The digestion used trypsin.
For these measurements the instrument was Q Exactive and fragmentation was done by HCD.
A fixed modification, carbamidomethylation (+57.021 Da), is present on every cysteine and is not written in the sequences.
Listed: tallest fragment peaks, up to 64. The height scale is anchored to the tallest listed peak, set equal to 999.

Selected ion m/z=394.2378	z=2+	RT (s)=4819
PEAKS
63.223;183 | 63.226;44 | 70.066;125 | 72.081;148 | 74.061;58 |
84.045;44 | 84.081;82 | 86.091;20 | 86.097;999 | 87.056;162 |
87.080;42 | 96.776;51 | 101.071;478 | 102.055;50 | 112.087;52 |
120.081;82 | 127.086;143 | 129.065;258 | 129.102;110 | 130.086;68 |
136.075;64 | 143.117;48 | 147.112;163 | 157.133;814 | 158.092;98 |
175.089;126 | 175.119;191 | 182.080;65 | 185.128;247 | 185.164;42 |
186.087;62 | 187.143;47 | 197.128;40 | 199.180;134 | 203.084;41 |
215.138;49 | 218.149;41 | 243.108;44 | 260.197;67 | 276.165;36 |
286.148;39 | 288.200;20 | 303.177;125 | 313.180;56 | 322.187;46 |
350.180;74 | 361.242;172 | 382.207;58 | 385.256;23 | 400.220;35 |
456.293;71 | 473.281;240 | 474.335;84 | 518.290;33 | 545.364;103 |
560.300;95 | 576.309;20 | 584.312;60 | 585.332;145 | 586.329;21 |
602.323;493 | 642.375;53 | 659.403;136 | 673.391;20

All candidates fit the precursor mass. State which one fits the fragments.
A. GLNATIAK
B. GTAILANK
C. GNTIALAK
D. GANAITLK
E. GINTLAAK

GANAITLK, labeled D.

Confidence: very strong
What each peak is:
| m/z | ion |
|---|---|
| 74.061 | T immonium |
| 84.081 | K-NH3 immonium |
| 86.097 | L/I immonium |
| 87.056 | N immonium |
| 101.071 | a2 |
| 129.065 | b2 |
| 129.102 | y1-H2O |
| 130.086 | y1-NH3 |
| 147.112 | y1 |
| 243.108 | b3 |
| 260.197 | y2 |
| 361.242 | y3 |
| 400.220 | internal NAIT |
| 545.364 | y5 |
| 642.375 | y6-NH3 |
| 659.403 | y6 |